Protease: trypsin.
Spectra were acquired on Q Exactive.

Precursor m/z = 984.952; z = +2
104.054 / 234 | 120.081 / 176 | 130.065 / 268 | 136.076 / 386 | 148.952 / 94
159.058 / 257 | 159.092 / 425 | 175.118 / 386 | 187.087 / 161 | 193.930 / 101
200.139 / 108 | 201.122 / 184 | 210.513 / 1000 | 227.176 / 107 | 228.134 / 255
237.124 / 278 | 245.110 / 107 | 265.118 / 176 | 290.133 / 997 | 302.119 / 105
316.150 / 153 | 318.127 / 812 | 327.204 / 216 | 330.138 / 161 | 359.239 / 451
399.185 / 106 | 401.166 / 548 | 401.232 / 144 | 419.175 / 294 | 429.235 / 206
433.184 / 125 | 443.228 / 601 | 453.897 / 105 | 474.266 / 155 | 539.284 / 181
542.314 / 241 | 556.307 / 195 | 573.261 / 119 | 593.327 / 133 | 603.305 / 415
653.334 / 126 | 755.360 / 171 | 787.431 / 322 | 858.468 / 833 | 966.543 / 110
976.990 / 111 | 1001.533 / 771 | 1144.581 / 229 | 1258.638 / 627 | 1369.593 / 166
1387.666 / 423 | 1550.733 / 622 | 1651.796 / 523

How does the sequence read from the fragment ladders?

The neutral mass is 1967.889 Da for the 2+ precursor at m/z 984.952.

y ladder, read from the C-terminal end, beginning with water plus a proton (19.018):
y1 175.118: +156.100 = R
y3 359.239: +184.121 = perhaps A + L/I (order unknown)
y4 474.266: +115.027 = D
y5 603.305: +129.039 = E
y7 787.431: +184.126 = perhaps A + L/I (order unknown)
y8 858.468: +71.037 = A
y9 1001.533: +143.065 = E(+14.02)
y10 1144.581: +143.048 = E(+14.02)
y11 1258.638: +114.057 = N
y12 1387.666: +129.028 = E
y13 1550.733: +163.067 = Y
y14 1651.796: +101.063 = T
From the last y ion up to MH+: 317.10 = perhaps M + W (order unknown)

Series: b; read from: N-terminus; start: a proton (1.007):
b2 318.127: +317.120 = perhaps M + W (order unknown)
b3 419.175: +101.048 = T

Result: {317.120}TYENE[+14.0157]E[+14.0157]A{184.126}ED{184.121}R, incomplete where a mass is shown.

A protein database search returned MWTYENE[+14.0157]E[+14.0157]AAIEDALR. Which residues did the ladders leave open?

317.120 Da is MW, whose residues add up to 317.120.
184.126 Da is AI, whose residues add up to 184.121.
184.121 Da is AL, whose residues add up to 184.121.
Peptide mass: 1967.893 Da (calculated).

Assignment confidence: 90%
Peak annotations:
290.133 → a2
858.468 → y8
318.127 → b2
1001.533 → y9
1258.638 → y11
1550.733 → y13
401.166 → b3-H2O
1651.796 → y14
359.239 → y3
159.092 → imm(W)
1387.666 → y12
603.305 → y5
136.076 → imm(Y)
175.118 → y1
787.431 → y7
419.175 → b3
237.124 → TY-CO internal
104.054 → imm(M)
1144.581 → y10
265.118 → TY internal
474.266 → y4